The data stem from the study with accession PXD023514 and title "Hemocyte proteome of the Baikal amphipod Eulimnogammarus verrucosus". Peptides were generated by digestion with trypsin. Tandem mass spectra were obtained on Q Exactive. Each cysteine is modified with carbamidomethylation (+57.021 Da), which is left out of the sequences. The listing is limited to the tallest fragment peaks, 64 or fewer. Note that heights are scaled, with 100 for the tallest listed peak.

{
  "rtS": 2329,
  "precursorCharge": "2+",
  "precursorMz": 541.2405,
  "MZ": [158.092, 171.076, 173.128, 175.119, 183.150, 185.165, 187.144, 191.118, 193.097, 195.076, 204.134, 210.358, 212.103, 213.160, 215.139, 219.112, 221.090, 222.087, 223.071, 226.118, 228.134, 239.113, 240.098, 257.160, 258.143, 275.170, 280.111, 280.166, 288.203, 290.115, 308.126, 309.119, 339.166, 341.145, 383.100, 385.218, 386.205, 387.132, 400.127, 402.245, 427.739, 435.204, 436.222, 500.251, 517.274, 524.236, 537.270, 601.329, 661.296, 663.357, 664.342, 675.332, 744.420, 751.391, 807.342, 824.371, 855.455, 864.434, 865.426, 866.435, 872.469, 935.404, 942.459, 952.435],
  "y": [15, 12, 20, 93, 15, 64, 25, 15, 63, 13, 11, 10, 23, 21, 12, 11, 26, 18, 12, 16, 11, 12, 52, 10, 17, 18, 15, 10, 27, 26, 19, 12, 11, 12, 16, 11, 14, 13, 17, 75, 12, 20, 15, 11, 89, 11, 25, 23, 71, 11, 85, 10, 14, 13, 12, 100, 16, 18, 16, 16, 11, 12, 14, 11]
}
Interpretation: EQCFDNIR
Match confidence: firm, 99%
Could also be: nothing close
Modified residues: only the fixed ones
Monoisotopic mass: 1080.4658 Da
Precursor mass error: +0.6 ppm
Intensity explained: 40%
Bonds covered: 7 of 7
Stretches of unproven order: none
Peak identities: 824.371 y(6); 175.119 y(1); 517.274 y(4); 664.342 y(5); 402.245 y(3); 240.098 b(2)-H2O; 288.203 y(2); 400.127 b(3)-H2O; 158.092 y(1)-NH3; 935.404 y(7)-NH3; 807.342 y(6)-NH3; 500.251 y(4)-NH3; 952.435 y(7); 385.218 y(3)-NH3